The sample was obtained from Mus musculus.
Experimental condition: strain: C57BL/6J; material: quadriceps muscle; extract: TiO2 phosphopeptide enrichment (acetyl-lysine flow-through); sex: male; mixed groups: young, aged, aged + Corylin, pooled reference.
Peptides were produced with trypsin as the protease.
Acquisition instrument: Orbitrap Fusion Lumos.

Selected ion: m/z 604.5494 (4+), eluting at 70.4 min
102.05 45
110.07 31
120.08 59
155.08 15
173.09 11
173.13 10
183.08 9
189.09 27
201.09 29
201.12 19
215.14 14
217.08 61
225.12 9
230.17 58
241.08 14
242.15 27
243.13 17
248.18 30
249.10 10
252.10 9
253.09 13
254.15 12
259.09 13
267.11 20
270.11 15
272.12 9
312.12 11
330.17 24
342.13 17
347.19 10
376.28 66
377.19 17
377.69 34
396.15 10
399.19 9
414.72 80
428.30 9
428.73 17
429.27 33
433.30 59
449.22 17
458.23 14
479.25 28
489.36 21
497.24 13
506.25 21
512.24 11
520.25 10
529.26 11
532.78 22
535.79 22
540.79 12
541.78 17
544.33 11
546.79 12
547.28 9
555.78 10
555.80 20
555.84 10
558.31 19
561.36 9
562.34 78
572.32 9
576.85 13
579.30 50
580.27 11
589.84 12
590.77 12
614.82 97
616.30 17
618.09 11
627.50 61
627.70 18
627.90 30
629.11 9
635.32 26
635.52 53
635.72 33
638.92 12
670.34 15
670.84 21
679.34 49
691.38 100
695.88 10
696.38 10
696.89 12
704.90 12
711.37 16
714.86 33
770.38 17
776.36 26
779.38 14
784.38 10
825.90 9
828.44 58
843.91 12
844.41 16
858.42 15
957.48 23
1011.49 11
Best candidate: SELQASLEEAEASLEHEEGK[TMT6plex] - 99%
Modified residues: a TMT 6/10/11-plex tag on K20; Backbone bonds with an ion: 18 of 19; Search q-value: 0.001; Protein's organism: Mus musculus
Annotation:
- 376.28: y1
- 433.30: y2
- 562.34: y3
- 691.38: y4
- 828.44: y5
- 414.72: y5++
- 957.48: y6
- 479.25: y6++
- 535.79: y7++
- 579.30: y8++
- 614.82: y9++
- 679.34: y10++
- 714.86: y11++
- 779.38: y12++
- 843.91: y13++
- 217.08: b2
- 330.17: b3
- 458.23: b4
- 529.26: b5
- 616.30: b6
- 858.42: b8
- 544.33: y3-H2O
- 670.34: y10-H2O++
- 770.38: y12-H2O++
- 512.24: b5-NH3
- 711.37: b7-H2O
- 189.09: a2
- 173.09: internal EA-CO
- 173.13: internal SL-CO
- 183.08: internal EA-H2O
- 201.09: internal EA
- 201.12: internal SL
- 215.14: internal EL-CO
- 225.12: internal EL-H2O
- 241.08: internal EE-H2O
- 242.15: internal LQ
- 243.13: internal EL
- 249.10: internal EH-H2O
- 259.09: internal EE
- 267.11: internal EH
- 272.12: internal AEA
- 396.15: internal EHE
- 102.05: E immonium
- 110.07: H immonium
- 230.17: cleaved tag
- 670.84: y10-H2O++ 13C
- 844.41: y13++ 13C